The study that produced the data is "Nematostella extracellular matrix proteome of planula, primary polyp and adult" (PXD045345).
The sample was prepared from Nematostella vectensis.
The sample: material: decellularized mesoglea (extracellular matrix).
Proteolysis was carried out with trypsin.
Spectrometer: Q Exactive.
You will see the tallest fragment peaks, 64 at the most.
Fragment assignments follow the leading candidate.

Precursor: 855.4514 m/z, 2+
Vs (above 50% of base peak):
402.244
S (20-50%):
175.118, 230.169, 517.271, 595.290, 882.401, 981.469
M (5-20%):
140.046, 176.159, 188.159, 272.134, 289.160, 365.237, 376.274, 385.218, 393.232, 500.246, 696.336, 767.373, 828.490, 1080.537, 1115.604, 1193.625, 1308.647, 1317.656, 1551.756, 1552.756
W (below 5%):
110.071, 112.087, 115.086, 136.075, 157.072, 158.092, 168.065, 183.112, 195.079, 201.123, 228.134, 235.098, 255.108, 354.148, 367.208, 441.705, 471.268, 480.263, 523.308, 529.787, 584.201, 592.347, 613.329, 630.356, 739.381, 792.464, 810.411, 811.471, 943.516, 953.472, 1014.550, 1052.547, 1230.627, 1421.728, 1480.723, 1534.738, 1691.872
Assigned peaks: 112.087: imm(R-NH3), 136.075: imm(Y), 158.092: y1-NH3, 175.118: y1, 228.134: LN internal, 230.169: tag ion, 272.134: y2-NH3, 289.160: y2, 365.237: a1, 385.218: y3-NH3, 393.232: b1, 402.244: y3, 480.263: b2, 500.246: y4-NH3, 517.271: y4, 595.290: b3, 613.329: y5-NH3, 630.356: y5, 696.336: b4, 739.381: a5, 767.373: b5, 811.471: y7-NH3, 828.490: y7, 882.401: b6, 943.516: y8, 953.472: a7, 981.469: b7, 1014.550: y9, 1052.547: a8, 1080.537: b8, 1115.604: y10, 1193.625: b9, 1230.627: y11, 1308.647: b10, 1317.656: y12, 1421.728: b11
Peptide candidates:
1. (+229.16)-YSDTADVVLN(+0.98)LNR: 99%
Formula: C71[13C]4H121N18[15N]O26; Calculated mass: 1708.8835 Da; Error: +2.8 ppm; Share of listed intensity explained: 80%; Bonds covered: 12 of 12; Taxon: Nematostella vectensis; Neutral mass: 1708.888 Da